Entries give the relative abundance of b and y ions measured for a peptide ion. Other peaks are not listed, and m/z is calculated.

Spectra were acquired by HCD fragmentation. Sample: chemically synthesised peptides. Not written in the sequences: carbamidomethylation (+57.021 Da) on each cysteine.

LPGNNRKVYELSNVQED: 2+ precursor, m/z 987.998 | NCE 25
(391.146,23) "y3"
(743.394,32) "b13²⁺"
(780.448,14) "b7"
(792.928,84) "b14²⁺"
(856.958,100) "b15²⁺"
(879.516,27) "b8"
(882.929,24) "y15²⁺"
(921.479,86) "b16²⁺"
(931.456,49) "y16²⁺"
(1042.579,17) "b9"
(1171.622,26) "b10"
(1284.706,22) "b11"

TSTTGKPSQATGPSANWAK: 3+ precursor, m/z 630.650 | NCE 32
(147.113,30) "y1"
(189.087,60) "b2"
(218.150,13) "y2"
(387.201,74) "y7²⁺"
(404.229,12) "y3"
(415.711,20) "y8²⁺"
(444.725,5) "b9²⁺"
(466.235,11) "y9²⁺"
(518.272,23) "y4"
(576.299,6) "b6"
(589.309,23) "y5"
(657.826,26) "y13²⁺"
(676.341,33) "y6"
(721.873,10) "y14²⁺"
(750.384,23) "y15²⁺"
(773.394,95) "y7"
(800.908,35) "y16²⁺"
(830.416,100) "y8"
(851.431,64) "y17²⁺"
(888.442,14) "b9"
(894.947,12) "y18²⁺"
(931.463,59) "y9"
(959.479,19) "b10"
(1002.500,35) "y10"
(1060.527,23) "b11"
(1314.644,31) "y13"

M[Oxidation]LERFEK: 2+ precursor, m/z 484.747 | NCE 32
(147.113,81) "y1"
(261.127,12) "b2"
(390.169,8) "b3"
(411.229,15) "y6²⁺"
(423.224,10) "y3"
(546.270,17) "b4"
(579.325,27) "y4"
(693.339,19) "b5"
(708.367,100) "y5"
(821.452,40) "y6"
(822.381,36) "b6"

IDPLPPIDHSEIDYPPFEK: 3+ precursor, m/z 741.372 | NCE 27
(147.113,3) "y1"
(229.118,9) "b2"
(276.155,2) "y2"
(326.171,11) "b3"
(423.224,3) "y3"
(439.255,4) "b4"
(617.329,7) "y5"
(780.393,8) "y6"
(843.904,6) "y14²⁺"
(892.430,100) "y15²⁺"
(895.420,3) "y7"
(948.973,4) "y16²⁺"
(997.499,14) "y17²⁺"
(1008.504,2) "y8"
(1055.012,2) "y18²⁺"
(1361.637,2) "y11"

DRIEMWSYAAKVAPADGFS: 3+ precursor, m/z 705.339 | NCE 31
(106.050,39) "y1"
(253.118,64) "y2"
(272.135,8) "b2"
(416.195,7) "b6²⁺"
(459.711,10) "b7²⁺"
(514.262,36) "b4"
(576.761,13) "b9²⁺"
(593.257,71) "y6"
(645.302,65) "b5"
(725.861,67) "b12²⁺"
(761.380,100) "b13²⁺"
(845.424,83) "b15²⁺"
(891.457,11) "y9"
(902.938,27) "b16²⁺"
(918.414,73) "b7"
(931.449,74) "b17²⁺"
(1081.477,65) "b8"
(1152.514,56) "b9"
(1223.551,82) "b10"
(1351.646,11) "b11"

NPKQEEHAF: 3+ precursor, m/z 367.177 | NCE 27
(166.086,75) "y1"
(237.123,20) "y2"
(374.182,24) "y3"
(444.714,37) "y7²⁺"
(493.241,100) "y8²⁺"
(503.225,34) "y4"
(632.267,32) "y5"
(760.326,42) "y6"

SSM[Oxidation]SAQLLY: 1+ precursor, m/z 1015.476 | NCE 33
(295.165,23) "y2"
(322.107,58) "b3"
(409.139,40) "b4"
(480.176,89) "b5"
(608.234,82) "b6"
(721.319,100) "b7"

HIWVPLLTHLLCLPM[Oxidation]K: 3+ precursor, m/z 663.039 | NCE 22
(147.113,2) "y1"
(251.150,35) "b2"
(391.201,7) "y3"
(514.275,9) "y8²⁺"
(536.298,3) "b4"
(549.316,16) "b9²⁺"
(564.799,3) "y9²⁺"
(605.858,19) "b10²⁺"
(664.316,3) "y5"
(726.409,19) "y12²⁺"
(775.943,8) "y13²⁺"
(777.400,14) "y6"
(798.958,6) "b13²⁺"
(868.983,100) "y14²⁺"
(890.484,6) "y7"
(921.002,3) "b15²⁺"
(925.525,16) "y15²⁺"
(960.567,6) "b8"
(1027.543,2) "y8"

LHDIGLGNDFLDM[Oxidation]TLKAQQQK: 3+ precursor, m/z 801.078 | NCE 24
(147.113,5) "y1"
(251.150,95) "b2"
(366.177,40) "b3"
(479.261,30) "b4"
(536.283,9) "b5"
(546.298,6) "y9²⁺"
(602.326,10) "y5"
(649.367,16) "b6"
(730.421,7) "y6"
(733.887,10) "y12²⁺"
(876.933,37) "y15²⁺"
(933.475,12) "y16²⁺"
(961.986,67) "y17²⁺"
(1018.528,34) "y18²⁺"
(1076.041,100) "y19²⁺"
(1206.615,5) "y10"

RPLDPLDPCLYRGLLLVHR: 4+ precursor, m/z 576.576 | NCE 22
(175.119,1) "y1"
(206.127,1) "y3²⁺"
(254.161,1) "b2"
(262.669,1) "y4²⁺"
(290.166,8) "b5²⁺"
(312.178,1) "y2"
(319.211,1) "y5²⁺"
(346.708,3) "b6²⁺"
(367.245,2) "b3"
(404.222,28) "b7²⁺"
(411.246,5) "y3"
(452.748,2) "b8²⁺"
(482.272,18) "b4"
(499.622,100) "y12³⁺"
(518.601,1) "b13³⁺"
(524.330,4) "y4"
(532.763,1) "b9²⁺"
(537.964,17) "y13³⁺"
(556.296,1) "b14³⁺"
(563.846,5) "y9²⁺"
(579.325,18) "b5"
(589.305,1) "b10²⁺"
(593.991,2) "b15³⁺"
(608.010,6) "y15³⁺"
(620.388,5) "y10²⁺"
(637.414,1) "y5"
(692.409,8) "b6"
(700.403,7) "y11²⁺"
(748.930,69) "y12²⁺"
(777.398,2) "b13²⁺"
(806.443,28) "y13²⁺"
(807.436,38) "b7"
(833.940,5) "b14²⁺"
(862.985,1) "y14²⁺"
(890.482,5) "b15²⁺"
(947.024,2) "b16²⁺"

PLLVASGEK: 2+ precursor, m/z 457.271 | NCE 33
(147.113,12) "y1"
(211.144,72) "b2"
(276.155,4) "y2"
(324.228,20) "b3"
(333.177,14) "y3"
(352.203,1) "y7²⁺"
(420.209,27) "y4"
(423.297,4) "b4"
(491.246,45) "y5"
(494.334,1) "b5"
(590.314,49) "y6"
(703.398,100) "y7"
(816.483,44) "y8"

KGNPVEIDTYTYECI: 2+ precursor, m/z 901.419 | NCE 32
(132.102,5) "y1"
(292.133,100) "y2"
(300.167,9) "b3"
(421.175,7) "y3"
(477.748,5) "b9²⁺"
(496.288,12) "b5"
(609.804,7) "b11²⁺"
(625.330,22) "b6"
(738.414,23) "b7"
(853.441,12) "b8"
(954.489,12) "b9"
(1117.552,15) "b10"
(1218.600,14) "b11"
(1381.663,5) "b12"